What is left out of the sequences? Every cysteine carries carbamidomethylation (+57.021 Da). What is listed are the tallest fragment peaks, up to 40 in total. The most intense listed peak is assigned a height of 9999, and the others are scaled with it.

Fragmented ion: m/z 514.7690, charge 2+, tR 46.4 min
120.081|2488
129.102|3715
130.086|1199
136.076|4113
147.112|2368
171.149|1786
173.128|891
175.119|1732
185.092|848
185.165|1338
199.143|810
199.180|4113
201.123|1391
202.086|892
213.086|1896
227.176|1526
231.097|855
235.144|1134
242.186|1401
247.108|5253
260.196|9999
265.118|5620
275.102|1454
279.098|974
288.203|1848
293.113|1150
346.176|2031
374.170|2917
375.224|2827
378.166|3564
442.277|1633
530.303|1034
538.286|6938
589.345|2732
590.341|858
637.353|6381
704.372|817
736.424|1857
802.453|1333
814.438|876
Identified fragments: y1+ +K at 147.11 | y2+ +L at 260.20 | y3+ +D at 375.22 | y4+ +Y at 538.29 | y5+ +V at 637.35 | y6+ +V at 736.42 | b2+ +EY at 293.11 | y1-H2O+ at 129.10 | y1-NH3+ at 130.09 | y2-H2O+ at 242.19 | b2-H2O+ at 275.10 | b3-H2O+ at 374.17 | a2+ at 265.12 | int. VV-CO at 171.15 | int. VV at 199.14 | int. YD at 279.10 | int. VYD at 378.17 | imm(Y) at 136.08
Sequence: EYVVYDLK (prob. 99%)
Calculated monoisotopic mass: 1027.5226 Da; Backbone bonds with an ion: 6 of 7; Species: Homo sapiens; Neutral mass: 1027.523 Da; Order not shown by the fragments: E1-Y2

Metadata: Source organism: Homo sapiens. The digestion used trypsin. The method of fragmentation was HCD.